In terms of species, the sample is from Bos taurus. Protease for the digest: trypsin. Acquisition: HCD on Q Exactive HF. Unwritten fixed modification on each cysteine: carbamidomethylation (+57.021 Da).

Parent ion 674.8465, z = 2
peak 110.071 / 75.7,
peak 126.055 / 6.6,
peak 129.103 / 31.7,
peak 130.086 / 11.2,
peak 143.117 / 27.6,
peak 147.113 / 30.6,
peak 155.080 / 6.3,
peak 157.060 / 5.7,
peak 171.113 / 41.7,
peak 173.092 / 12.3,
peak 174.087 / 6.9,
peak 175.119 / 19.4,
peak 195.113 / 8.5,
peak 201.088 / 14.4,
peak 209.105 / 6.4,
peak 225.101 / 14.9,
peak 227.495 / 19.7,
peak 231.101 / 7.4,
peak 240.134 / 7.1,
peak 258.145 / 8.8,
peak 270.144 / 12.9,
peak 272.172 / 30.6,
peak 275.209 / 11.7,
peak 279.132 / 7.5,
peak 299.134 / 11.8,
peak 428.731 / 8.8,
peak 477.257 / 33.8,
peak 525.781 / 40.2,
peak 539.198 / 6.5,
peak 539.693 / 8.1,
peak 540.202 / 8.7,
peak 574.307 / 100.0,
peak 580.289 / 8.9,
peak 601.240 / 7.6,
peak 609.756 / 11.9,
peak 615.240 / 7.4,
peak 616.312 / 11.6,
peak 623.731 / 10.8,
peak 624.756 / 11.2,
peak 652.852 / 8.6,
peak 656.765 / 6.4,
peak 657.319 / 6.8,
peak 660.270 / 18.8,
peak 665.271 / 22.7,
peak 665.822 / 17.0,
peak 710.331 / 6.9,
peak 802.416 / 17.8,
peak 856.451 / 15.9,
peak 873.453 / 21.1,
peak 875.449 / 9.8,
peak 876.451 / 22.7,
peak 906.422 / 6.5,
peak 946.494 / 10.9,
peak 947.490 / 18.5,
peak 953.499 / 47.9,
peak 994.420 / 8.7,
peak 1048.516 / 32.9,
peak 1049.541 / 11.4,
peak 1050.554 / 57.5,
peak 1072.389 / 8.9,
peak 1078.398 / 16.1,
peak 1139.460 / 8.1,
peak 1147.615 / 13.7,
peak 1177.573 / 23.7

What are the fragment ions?
175.119 -> y(1), 272.172 -> y(2), 856.451 -> y(7), 428.731 -> y(7)^2, 953.499 -> y(8), 477.257 -> y(8)^2, 1050.554 -> y(9), 525.781 -> y(9)^2, 1147.615 -> y(10), 574.307 -> y(10)^2, 299.134 -> b(3), 802.416 -> b(8)-NH3, 174.087 -> a(2)

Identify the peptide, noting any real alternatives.
1) NSPPPPTKEEPR: 0.99

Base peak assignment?
m/z 574.307 is identified as y(10)^2, representing the last 10 residues (PPPPTKEEPR), charge 2+.

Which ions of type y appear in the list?
y1, y2, y7, y8, y9 and y10.

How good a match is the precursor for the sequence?
m/z calculated: 674.8464. Resulting error: +0.1 ppm.

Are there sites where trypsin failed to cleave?
Uncut after K8; total 1.